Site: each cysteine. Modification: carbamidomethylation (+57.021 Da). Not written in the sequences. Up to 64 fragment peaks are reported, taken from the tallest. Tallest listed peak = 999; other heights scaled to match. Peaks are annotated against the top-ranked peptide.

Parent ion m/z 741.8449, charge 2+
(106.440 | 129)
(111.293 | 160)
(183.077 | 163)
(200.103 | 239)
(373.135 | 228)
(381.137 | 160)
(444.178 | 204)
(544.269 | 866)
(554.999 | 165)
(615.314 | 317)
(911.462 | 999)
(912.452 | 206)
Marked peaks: [(183.077, "b2-NH3"), (200.103, "b2"), (373.135, "int. QDE"), (444.178, "b4"), (544.269, "y5"), (615.314, "y6"), (911.462, "y9")]
Ranked matches:
#1 AQDEQPQAAPADNK [90%]
Mods: none
Molecular formula: C60H95N19O25
Calculated monoisotopic mass: 1481.6746 Da
Error: +0.4 ppm
Intensity explained: 79%
Bonds covered: 5 of 13
Order not shown by the fragments: A1-Q2, D3-E4, P6-A8, P10-K14

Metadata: The proteins underwent trypsin digestion. Data were collected with HCD fragmentation on Q Exactive.